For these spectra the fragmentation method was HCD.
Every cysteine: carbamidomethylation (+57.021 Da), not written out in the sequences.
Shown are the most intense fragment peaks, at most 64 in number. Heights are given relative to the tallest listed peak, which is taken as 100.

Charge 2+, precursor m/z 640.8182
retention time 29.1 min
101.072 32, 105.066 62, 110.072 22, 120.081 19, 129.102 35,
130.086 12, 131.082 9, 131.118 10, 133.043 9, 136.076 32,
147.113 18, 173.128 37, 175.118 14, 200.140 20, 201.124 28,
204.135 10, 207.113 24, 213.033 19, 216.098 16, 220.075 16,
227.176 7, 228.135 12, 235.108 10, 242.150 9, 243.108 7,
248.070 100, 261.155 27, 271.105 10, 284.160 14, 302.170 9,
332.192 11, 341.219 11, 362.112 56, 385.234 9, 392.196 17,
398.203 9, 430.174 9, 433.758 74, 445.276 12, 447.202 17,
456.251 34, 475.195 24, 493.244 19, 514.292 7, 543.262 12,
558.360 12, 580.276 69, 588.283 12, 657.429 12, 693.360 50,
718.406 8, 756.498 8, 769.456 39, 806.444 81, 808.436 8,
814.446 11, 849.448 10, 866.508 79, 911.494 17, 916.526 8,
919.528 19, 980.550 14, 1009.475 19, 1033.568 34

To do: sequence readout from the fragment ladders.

For precursor m/z 640.8182 and charge 2+: neutral mass 1279.622 Da.

Here is the y series, read from the C-terminus and starting from water plus a proton (19.018):
y1 147.113: +128.095 = K
y2 261.155: +114.042 = N
y3 392.196: +131.041 = M
y4 493.244: +101.048 = T
y5 580.276: +87.032 = S
y6 693.360: +113.084 = L/I
y7 806.444: +113.084 = L/I
y8 919.528: +113.084 = L/I
y9 1033.568: +114.040 = N
From the final y ion to the full peptide (MH+): 247.06 = a mass that would fit C(+57.02) + S

b-ion ladder, read starting at the N-terminus, from a single proton (1.007):
b2 248.070: +247.063 = a mass that would fit C(+57.02) + S
b3 362.112: +114.042 = N
b4 475.195: +113.083 = L/I
b5 588.283: +113.088 = L/I

Sequence with mass gaps: {247.063}NLLLSTMNK. Each L may be isoleucine.

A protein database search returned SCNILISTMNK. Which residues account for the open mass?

Gap 247.063 -> SC(cam) (247.063)
Total: 1279.626 Da calculated, 1279.622 Da from the precursor.

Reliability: very strong
Assignments:
- 248.070: b2
- 806.444: y7
- 580.276: y5
- 362.112: b3
- 693.360: y6
- 129.102: y1-H2O
- 1033.568: y9
- 261.155: y2
- 475.195: b4
- 919.528: y8
- 493.244: y4
- 147.113: y1
- 392.196: y3
- 447.202: a4
- 220.075: a2
- 284.160: internal IST-H2O
- 130.086: y1-NH3
- 588.283: b5
- 341.219: internal NIL
- 302.170: internal IST
- 133.043: imm. C(cam)